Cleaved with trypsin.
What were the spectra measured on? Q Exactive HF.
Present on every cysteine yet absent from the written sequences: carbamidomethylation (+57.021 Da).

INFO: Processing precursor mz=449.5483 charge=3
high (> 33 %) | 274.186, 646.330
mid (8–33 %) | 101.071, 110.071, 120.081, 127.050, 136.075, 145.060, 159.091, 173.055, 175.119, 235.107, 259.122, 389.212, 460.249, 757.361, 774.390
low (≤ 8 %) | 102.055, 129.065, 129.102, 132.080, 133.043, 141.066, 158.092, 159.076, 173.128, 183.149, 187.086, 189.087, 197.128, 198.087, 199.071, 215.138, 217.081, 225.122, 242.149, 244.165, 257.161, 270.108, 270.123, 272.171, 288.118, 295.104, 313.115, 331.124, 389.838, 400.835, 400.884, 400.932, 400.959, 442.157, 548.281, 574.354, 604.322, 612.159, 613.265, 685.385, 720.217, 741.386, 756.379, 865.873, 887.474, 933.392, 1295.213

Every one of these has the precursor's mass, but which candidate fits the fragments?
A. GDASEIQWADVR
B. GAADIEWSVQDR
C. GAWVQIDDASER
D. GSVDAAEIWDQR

Answer: A, GDASEIQWADVR. Count the b and y ions that match: 9 for A, 2 for B, 2 for C and 2 for D.

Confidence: very strong, 99%
Assigned peaks:
ion	m/z
immonium Q	101.07
immonium E	102.06
int(AS-H2O)	141.07
a2	145.06
y1-NH3	158.09
int(AS)	159.08
immonium W	159.09
b2	173.06
y1	175.12
int(SE-CO)	189.09
int(SE-H2O)	199.07
int(SE)	217.08
int(IQ)	242.15
y2-NH3	257.16
int(ASE-H2O)	270.11
y2	274.19
int(ASE)	288.12
b4-H2O	313.12
b4	331.12
y3	389.21
b5-H2O	442.16
y4	460.25
y5	646.33
y6-H2O	756.38
y6-NH3	757.36
y6	774.39
y7	887.47